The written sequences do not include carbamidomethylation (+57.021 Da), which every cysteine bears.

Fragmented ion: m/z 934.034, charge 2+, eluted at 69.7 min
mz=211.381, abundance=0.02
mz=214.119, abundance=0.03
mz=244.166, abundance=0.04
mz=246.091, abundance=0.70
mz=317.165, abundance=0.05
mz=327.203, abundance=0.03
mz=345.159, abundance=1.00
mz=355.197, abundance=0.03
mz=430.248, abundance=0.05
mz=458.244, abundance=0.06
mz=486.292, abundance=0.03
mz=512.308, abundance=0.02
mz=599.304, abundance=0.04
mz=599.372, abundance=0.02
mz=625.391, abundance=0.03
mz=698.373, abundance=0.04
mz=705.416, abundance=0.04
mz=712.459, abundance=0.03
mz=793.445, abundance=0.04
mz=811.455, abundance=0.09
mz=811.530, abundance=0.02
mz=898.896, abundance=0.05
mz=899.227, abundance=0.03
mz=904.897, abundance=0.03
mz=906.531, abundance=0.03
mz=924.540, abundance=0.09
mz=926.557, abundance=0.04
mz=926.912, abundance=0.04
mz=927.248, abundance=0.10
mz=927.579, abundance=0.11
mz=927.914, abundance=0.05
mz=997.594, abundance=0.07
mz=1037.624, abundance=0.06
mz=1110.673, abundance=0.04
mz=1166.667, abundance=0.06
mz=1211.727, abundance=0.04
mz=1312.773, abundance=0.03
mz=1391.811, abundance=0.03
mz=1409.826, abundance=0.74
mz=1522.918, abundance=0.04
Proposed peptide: MNVIPTTIADVLILEPK (firm)
Modifications: none; Intensity explained: 78%; Cleavages seen: 13 of 16; Protein: dTDP-4-dehydrorhamnose 3,5-epimerase (rfbC, P74488); Residues: 1-17; Taxon: Synechocystis sp.; Stretches of unproven order: M1-N2, L14-E15, P16-K17
Peaks accounted for:
mz=211.381, abundance=0.02, id=?
mz=214.119, abundance=0.03, id=internal NV
mz=244.166, abundance=0.04, id=y_2
mz=246.091, abundance=0.70, id=b_2
mz=317.165, abundance=0.05, id=a_3
mz=327.203, abundance=0.03, id=internal NVI
mz=345.159, abundance=1.00, id=b_3
mz=355.197, abundance=0.03, id=y_3-H2O
mz=430.248, abundance=0.05, id=a_4
mz=458.244, abundance=0.06, id=b_4
mz=486.292, abundance=0.03, id=y_4
mz=512.308, abundance=0.02, id=?
mz=599.304, abundance=0.04, id=internal PTTIAD
mz=599.372, abundance=0.02, id=y_5
mz=625.391, abundance=0.03, id=?
mz=698.373, abundance=0.04, id=?
mz=705.416, abundance=0.04, id=y_13 2+
mz=712.459, abundance=0.03, id=y_6
mz=793.445, abundance=0.04, id=?
mz=811.455, abundance=0.09, id=?
mz=811.530, abundance=0.02, id=y_7
mz=898.896, abundance=0.05, id=?
mz=899.227, abundance=0.03, id=?
mz=904.897, abundance=0.03, id=?
mz=906.531, abundance=0.03, id=?
mz=924.540, abundance=0.09, id=?
mz=926.557, abundance=0.04, id=y_8
mz=926.912, abundance=0.04, id=?
mz=927.248, abundance=0.10, id=?
mz=927.579, abundance=0.11, id=?
mz=927.914, abundance=0.05, id=?
mz=997.594, abundance=0.07, id=y_9
mz=1037.624, abundance=0.06, id=?
mz=1110.673, abundance=0.04, id=y_10
mz=1166.667, abundance=0.06, id=?
mz=1211.727, abundance=0.04, id=y_11
mz=1312.773, abundance=0.03, id=y_12
mz=1391.811, abundance=0.03, id=y_13-H2O
mz=1409.826, abundance=0.74, id=y_13
mz=1522.918, abundance=0.04, id=y_14

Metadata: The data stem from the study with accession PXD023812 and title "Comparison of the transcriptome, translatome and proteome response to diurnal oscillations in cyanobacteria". Material from Synechocystis sp. PCC 6803 substr. GT-I was analysed. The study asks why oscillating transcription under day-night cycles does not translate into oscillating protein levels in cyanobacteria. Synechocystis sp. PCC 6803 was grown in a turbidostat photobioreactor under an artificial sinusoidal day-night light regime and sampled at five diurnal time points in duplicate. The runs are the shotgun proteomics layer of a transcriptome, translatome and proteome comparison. Digested with trypsin. Fragmentation: HCD; instrument: Q Exactive HF.